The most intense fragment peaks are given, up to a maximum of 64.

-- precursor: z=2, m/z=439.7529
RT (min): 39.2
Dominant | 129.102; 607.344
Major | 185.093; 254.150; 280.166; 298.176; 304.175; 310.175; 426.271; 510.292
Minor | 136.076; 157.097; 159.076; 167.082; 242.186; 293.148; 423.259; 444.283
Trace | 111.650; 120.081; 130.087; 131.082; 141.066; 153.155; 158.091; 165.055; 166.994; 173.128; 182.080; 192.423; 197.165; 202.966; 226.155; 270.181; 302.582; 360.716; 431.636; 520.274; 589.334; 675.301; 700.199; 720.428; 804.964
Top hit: ASIPSIKY
Conf.: 99%
Modified residues: none; Calculated mass: 877.4909 Da; Precursor mass error: +0.4 ppm; Matched intensity: 79%; Bonds covered: 6 of 7; Precursor neutral mass: 877.491 Da
Assignments:
mz,ion
131.082,a2
136.076,imm Y
141.066,b2-H2O
157.097,int PS-CO
159.076,b2
167.082,int PS-H2O
182.080,y1
185.093,int PS
242.186,int IK
254.150,b3-H2O
280.166,int SIP-H2O
293.148,y2-NH3
298.176,int SIP
304.175,y5 2+
310.175,y2
360.716,y6 2+
423.259,y3
426.271,int PSIK
510.292,y4
589.334,y5-H2O
607.344,y5
720.428,y6

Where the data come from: Material from Homo sapiens was analysed. Fragmentation was carried out by HCD.